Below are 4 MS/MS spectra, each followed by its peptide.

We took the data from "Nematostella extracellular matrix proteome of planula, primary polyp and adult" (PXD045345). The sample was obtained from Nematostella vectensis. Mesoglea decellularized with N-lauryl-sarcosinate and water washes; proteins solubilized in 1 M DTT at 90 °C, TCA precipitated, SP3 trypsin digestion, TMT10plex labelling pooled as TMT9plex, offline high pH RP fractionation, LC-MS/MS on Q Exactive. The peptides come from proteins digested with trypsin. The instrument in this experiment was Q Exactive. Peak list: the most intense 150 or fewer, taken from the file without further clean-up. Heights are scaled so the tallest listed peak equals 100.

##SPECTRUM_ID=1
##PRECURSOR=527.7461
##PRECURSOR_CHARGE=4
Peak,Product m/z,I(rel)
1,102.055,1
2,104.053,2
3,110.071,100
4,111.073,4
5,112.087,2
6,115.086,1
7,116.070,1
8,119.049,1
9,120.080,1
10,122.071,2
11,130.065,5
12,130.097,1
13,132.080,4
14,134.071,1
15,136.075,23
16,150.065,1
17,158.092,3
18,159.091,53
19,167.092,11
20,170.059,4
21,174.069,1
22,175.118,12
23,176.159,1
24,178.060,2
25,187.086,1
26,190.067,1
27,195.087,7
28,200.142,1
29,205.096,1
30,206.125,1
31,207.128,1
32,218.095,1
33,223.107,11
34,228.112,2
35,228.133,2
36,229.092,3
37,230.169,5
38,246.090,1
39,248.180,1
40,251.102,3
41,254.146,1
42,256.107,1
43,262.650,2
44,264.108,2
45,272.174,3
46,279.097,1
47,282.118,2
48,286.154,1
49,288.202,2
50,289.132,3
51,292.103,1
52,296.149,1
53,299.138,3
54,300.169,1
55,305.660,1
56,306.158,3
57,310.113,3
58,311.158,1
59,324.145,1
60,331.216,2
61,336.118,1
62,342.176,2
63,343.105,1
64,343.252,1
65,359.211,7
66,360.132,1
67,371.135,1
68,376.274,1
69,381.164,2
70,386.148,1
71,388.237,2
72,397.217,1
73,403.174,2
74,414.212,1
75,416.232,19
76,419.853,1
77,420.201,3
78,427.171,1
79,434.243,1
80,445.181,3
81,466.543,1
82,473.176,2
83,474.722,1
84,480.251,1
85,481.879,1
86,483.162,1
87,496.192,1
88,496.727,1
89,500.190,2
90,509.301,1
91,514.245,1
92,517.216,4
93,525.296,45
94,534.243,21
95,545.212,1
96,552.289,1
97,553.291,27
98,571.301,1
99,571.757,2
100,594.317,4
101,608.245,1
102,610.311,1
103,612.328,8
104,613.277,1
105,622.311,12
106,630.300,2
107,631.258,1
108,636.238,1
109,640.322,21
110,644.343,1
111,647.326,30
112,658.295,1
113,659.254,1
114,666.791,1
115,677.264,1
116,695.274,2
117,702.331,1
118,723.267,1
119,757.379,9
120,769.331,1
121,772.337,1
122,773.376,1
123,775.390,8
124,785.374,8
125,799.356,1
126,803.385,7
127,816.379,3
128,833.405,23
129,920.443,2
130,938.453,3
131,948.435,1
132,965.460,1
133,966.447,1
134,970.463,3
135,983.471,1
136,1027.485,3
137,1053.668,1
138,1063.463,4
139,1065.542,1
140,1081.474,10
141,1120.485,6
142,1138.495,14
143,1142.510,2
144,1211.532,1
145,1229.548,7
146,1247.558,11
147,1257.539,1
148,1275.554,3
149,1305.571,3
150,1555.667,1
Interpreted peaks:
ion	m/z
immonium H	110.07
immonium W	159.09
a(3)	525.30
y(5)	647.33
b(3)	553.29
immonium Y	136.08
y(6)	833.41
b(4)	640.32
y(4)	534.24
b(2)	416.23
b(8)	1138.50
b(4)-H2O	622.31
y(1)	175.12
int. SY-CO	223.11
int. GH-CO	167.09
a(9)	1247.56
b(7)	1081.47
b(5)-H2O	785.37
a(5)	775.39
a(4)	612.33
int. GH	195.09
b(1)	359.21
b(5)	803.39
b(8)-H2O	1120.49
whole tag	230.17
b(7)-H2O	1063.46
immonium H isotope	111.07
y(4)-NH3	517.22
y(3)	420.20
int. GHSY	445.18
y(7)	970.46
int. SY	251.10
y(8)	1027.49
int. WL-CO	272.17
int. NN	229.09
y(2)	306.16
b(9)	1275.55
y(6)-NH3	816.38
y(10)	1305.57
y(1)-NH3	158.09
int. DGH	310.11
a(6)	938.45
y(2)-NH3	289.13
int. GHS	282.12
y(3)-NH3	403.17
a(2)	388.24
y(5)-NH3	630.30
y(9)	1142.51
int. GHS-H2O	264.11
a(1)	331.22
immonium R-NH3	112.09
immonium M	104.05
int. LN	228.13
y(9)++	571.76
int. LNN	342.18
int. GHW	381.16
int. YDGH	473.18
y(8)++	514.25
int. HW-CO	296.15
b(6)	966.45
int. YD	279.10
int. HW	324.15
int. YDG	336.12
int. DGHW	496.19
int. WL	300.17
int. NM-CO	218.10
b(9)-H2O	1257.54
immonium E	102.06
b(6)-H2O++	474.72
int. NNM	360.13
int. WLN	414.21
int. NM	246.09
y(12)	1555.67
b(6)-H2O	948.44
y(12)-H2O++	769.33
Top hit: [TMT6plex]-EGHSYYDGHWLNNMR
How sure: confident
Could also be: -

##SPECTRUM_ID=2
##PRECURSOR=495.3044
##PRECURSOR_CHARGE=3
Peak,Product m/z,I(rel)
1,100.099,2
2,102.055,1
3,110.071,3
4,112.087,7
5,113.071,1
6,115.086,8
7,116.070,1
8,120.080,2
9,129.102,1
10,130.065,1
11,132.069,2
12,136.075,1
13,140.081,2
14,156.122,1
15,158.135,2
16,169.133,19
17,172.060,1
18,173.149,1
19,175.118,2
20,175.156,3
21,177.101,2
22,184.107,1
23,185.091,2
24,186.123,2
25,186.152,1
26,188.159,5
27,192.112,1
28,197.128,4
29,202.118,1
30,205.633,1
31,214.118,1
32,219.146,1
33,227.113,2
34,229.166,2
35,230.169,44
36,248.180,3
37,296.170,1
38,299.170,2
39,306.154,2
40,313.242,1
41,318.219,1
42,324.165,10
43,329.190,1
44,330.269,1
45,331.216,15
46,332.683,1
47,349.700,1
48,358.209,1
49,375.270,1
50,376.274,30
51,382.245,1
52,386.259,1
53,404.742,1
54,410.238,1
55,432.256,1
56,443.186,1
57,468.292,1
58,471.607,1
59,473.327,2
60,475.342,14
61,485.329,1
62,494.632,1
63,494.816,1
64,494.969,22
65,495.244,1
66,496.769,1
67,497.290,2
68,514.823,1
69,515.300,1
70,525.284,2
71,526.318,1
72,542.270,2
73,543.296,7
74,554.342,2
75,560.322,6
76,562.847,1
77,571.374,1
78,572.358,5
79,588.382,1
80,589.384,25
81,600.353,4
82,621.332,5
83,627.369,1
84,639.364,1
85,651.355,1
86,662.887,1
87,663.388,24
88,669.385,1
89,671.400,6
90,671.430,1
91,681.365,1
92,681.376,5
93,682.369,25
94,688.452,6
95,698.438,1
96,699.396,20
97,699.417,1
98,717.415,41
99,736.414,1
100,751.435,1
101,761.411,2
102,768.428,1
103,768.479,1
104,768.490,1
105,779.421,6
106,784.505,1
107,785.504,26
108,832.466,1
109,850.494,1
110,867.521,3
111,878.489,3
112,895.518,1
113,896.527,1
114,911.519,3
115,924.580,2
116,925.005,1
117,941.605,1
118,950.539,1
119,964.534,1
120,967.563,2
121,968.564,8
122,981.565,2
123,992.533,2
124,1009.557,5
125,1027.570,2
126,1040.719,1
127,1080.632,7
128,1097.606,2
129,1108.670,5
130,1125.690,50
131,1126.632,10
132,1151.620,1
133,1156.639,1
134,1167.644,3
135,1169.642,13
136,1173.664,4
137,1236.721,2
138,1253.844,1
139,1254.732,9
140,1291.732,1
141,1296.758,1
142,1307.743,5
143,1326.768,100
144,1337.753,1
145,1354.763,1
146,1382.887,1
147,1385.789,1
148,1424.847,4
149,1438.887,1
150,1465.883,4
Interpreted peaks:
ion	m/z
y(8)	1125.69
whole tag	230.17
y(1)	376.27
y(5)	785.50
b(4)-NH3	682.37
y(3)	589.38
b(4)	699.40
a(1)	331.22
y(2)	475.34
immonium R-NH3	112.09
b(3)	543.30
b(5)-NH3	779.42
a(4)	671.40
y(4)	688.45
b(7)	1009.56
y(8)-NH3	1108.67
y(3)-NH3	572.36
a(6)	867.52
b(6)-NH3	878.49
a(7)	981.57
y(8)-H2O++	554.34
b(3)-H2O	525.28
y(6)-NH3	924.58
b(7)-NH3	992.53
a(3)	515.30
b(6)	895.52
y(5)-NH3	768.48
y(7)++	514.82
immonium E	102.06
int. PVNV	410.24
y(6)	941.61
b(6) isotope	896.53
y(4)-NH3	671.43
y(3)-H2O	571.37
int. PSRPVN	651.36
Top hit: [TMT6plex]-EPSRPVNVK[TMT6plex]
How sure: confident
Could also be: -

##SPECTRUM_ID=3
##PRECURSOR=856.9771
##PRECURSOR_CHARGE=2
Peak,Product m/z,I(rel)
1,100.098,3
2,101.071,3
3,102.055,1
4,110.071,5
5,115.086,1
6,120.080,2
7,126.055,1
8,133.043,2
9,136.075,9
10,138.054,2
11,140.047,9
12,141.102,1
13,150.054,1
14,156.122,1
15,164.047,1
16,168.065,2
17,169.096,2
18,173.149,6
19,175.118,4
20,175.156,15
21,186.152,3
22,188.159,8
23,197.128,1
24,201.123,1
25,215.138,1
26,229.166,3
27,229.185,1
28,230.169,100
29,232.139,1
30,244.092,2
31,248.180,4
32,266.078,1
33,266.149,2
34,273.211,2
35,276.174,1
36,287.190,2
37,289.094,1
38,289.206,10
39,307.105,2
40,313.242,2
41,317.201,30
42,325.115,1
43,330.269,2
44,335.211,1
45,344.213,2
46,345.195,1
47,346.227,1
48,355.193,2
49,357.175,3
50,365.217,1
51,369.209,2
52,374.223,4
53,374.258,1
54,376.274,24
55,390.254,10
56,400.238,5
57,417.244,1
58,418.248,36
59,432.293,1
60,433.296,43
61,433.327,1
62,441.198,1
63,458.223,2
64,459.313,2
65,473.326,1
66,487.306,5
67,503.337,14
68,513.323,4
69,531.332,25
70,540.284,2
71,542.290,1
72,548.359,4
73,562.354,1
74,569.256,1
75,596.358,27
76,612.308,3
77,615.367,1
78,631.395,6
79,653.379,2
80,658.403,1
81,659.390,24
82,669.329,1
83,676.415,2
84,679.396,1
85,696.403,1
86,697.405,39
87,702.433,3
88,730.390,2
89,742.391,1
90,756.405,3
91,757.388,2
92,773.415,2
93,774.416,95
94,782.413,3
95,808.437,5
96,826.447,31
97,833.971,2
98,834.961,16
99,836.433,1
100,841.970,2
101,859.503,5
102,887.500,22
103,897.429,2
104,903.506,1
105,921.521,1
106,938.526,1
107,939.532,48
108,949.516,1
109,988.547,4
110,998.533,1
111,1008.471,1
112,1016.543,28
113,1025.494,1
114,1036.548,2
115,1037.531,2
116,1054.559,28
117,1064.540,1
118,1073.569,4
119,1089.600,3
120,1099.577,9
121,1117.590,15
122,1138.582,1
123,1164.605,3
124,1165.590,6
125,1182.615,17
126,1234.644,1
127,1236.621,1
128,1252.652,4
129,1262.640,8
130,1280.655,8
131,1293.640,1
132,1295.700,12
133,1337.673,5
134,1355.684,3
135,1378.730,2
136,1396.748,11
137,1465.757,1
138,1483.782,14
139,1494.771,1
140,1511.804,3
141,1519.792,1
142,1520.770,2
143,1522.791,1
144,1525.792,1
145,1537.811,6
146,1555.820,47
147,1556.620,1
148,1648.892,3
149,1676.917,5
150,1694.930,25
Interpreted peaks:
ion	m/z
whole tag	230.17
b(5)	774.42
y(6)	939.53
y(2)	433.30
y(4)	697.41
b(2)	418.25
y(5)	826.45
b(1)	317.20
b(7)	1016.54
y(7)	1054.56
y(3)	596.36
b(3)	531.33
b(4)	659.39
y(1)	376.27
b(6)	887.50
y(8)	1182.62
b(8)	1117.59
a(3)	503.34
y(9)	1295.70
y(10)	1396.75
a(2)	390.25
a(1)	289.21
immonium Y	136.08
b(8)-H2O	1099.58
b(9)	1280.66
b(9)-H2O	1262.64
y(8)-NH3	1165.59
a(4)	631.40
b(10)	1337.67
y(5)-H2O	808.44
a(6)	859.50
b(2)-H2O	400.24
a(9)	1252.65
b(3)-H2O	513.32
a(7)	988.55
y(8)-H2O	1164.61
int. LQD	357.18
b(5)-H2O	756.41
immonium Q	101.07
a(8)	1089.60
int. QD	244.09
b(5)-NH3	757.39
int. TLQD	458.22
y(7)-H2O	1036.55
y(7)-NH3	1037.53
y(10)-H2O	1378.73
y(4)-H2O	679.40
immonium E	102.06
b(7)-H2O	998.53
int. TL-H2O	197.13
int. TL	215.14
y(6)-H2O	921.52
Top hit: [TMT6plex]-STLQDIETYGK[TMT6plex]
How sure: confident
Could also be: -

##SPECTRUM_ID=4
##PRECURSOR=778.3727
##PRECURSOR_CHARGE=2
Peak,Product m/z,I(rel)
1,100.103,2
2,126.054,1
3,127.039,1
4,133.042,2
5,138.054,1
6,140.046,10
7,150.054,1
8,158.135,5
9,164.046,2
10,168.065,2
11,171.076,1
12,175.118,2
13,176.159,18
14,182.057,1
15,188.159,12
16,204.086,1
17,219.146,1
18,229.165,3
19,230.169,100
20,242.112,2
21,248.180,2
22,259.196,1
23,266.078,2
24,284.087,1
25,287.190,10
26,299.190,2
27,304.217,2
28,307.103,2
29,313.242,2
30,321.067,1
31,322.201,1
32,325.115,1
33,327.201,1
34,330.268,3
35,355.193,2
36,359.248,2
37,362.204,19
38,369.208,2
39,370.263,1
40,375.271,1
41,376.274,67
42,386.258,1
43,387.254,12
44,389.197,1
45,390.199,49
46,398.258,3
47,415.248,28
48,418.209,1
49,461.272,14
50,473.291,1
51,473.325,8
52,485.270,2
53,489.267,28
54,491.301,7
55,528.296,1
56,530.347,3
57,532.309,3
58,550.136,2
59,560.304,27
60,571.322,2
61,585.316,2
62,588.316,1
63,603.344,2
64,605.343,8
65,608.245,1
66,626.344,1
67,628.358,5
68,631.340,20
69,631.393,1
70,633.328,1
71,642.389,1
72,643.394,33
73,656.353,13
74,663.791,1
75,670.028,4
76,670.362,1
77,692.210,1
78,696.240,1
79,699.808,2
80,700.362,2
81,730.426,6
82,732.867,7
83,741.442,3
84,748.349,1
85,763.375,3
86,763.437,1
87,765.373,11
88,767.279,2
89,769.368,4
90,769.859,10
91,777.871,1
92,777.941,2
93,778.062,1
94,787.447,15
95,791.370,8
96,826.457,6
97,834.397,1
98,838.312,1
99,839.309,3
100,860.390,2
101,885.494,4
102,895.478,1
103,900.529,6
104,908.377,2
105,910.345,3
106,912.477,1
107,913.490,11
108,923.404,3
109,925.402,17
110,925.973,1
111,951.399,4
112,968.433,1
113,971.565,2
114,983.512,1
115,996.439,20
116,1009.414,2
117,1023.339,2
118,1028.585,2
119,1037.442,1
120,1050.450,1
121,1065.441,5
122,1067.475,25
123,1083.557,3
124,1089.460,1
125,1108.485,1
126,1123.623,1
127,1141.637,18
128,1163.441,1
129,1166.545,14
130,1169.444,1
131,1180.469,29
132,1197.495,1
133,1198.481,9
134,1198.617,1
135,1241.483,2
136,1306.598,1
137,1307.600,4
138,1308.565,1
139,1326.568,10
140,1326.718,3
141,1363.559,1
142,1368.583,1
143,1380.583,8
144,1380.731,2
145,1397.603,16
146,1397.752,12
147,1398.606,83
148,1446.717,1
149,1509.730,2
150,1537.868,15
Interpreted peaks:
ion	m/z
whole tag	230.17
y(1)	376.27
b(1)	390.20
b(8)	1180.47
b(2)	489.27
b(3)	560.30
y(7)	1067.48
b(4)	631.34
y(6)	996.44
a(1)	362.20
y(5)	925.40
a(2)	461.27
y(8)	1166.55
y(4)	765.37
precursor-NH3++	769.86
b(5)	791.37
y(3)	605.34
y(2)	491.30
b(7)	1065.44
b(6)	951.40
precursor-H2O++	769.37
a(3)	532.31
a(5)	763.38
a(6)	923.40
a(4)	603.34
int. C[Carbamidomethyl]C[Carbamidomethyl]ND	550.14
immonium C(cam)	133.04
y(5)-NH3	908.38
y(1)-NH3	359.25
y(3)-NH3	588.32
y(4)-NH3	748.35
y(2)-H2O	473.29
y(7)-NH3	1050.45
b(8)-NH3	1163.44
a(7)	1037.44
Top hit: [TMT6plex]-C[Carbamidomethyl]VAAC[Carbamidomethyl]C[Carbamidomethyl]NDK[TMT6plex]
How sure: confident
Could also be: -